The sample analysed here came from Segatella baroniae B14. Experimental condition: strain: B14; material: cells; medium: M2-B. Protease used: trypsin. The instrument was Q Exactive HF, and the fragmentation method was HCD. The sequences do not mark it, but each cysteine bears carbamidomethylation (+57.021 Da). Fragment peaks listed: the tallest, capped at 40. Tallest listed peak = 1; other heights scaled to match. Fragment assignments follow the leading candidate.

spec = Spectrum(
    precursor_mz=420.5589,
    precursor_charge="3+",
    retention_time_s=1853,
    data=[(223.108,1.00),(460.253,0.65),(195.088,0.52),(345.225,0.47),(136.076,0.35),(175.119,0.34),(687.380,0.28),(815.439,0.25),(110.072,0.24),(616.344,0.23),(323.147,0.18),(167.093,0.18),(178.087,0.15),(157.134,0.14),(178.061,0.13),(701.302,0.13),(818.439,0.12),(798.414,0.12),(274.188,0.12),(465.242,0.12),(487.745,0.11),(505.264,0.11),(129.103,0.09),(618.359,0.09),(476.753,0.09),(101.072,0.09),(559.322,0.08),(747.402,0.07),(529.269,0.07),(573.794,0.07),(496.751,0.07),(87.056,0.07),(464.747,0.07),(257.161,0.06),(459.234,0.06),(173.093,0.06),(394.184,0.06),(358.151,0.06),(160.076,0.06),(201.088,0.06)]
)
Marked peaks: 175.119 (y1 +R), 618.359 (y5), 747.402 (y6 +E), 818.439 (y7 +A), 573.794 (y10^2 +AEQ), 257.161 (y4-H2O^2), 464.747 (y8-H2O^2), 465.242 (y8-NH3^2), 529.269 (y9-H2O^2), 157.134 (a2), 101.072 (immonium Q)
Shortlist:
* IAEQAESDKLR	99%
PTMs: none
Chemical formula: C52H90N16O20
Calculated monoisotopic mass: 1258.6517 Da
Error: +2.5 ppm
Share of listed intensity explained: 17%
Cleavages seen: 5 of 10
Protein's organism: Segatella baroniae
Order not fixed by the main ion series: A2-Q4, S7-L10
Likely co-fragmented peptide: SYGHQAGVDAVR, 3+, precursor 420.54. Ions: 274.188 (y2), 345.225 (y3), 460.253 (y4), 559.322 (y5), 616.344 (y6), 687.380 (y7), 701.302 (b7), 815.439 (y8)